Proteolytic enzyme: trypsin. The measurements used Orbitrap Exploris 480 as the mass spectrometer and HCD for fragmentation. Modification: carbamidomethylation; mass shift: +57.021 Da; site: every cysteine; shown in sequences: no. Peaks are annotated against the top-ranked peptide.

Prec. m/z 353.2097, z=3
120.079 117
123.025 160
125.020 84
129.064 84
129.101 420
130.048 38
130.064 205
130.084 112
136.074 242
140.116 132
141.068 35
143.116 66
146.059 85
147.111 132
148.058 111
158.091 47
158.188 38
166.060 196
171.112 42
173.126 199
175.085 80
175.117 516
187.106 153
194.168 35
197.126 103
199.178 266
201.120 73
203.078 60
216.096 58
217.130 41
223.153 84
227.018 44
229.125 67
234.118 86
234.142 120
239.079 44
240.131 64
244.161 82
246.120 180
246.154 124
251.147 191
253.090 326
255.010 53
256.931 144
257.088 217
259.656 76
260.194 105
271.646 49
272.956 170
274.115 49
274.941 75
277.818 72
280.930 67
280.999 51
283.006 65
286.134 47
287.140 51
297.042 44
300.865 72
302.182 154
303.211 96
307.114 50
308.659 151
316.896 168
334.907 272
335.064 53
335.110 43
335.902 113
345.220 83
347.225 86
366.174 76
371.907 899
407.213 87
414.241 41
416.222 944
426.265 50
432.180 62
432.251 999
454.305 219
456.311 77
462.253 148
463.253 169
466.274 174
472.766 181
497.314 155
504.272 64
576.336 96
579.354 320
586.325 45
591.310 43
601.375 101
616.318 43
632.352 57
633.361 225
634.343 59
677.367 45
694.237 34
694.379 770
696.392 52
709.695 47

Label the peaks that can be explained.
y1 +R 175.117
y2 +K 303.211
y3 +Y 466.274
y4 +L 579.354
y5 +D 694.379
y6 2+ +H 416.222
y6 3+ 277.818
y7 2+ +I 472.766
b4 2+ 240.131
y1-NH3 158.091
y6-H2O 2+ 407.213
a2 199.178
internal IHD 366.174
Y immonium 136.074

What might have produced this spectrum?
LIHDLYKR (99%)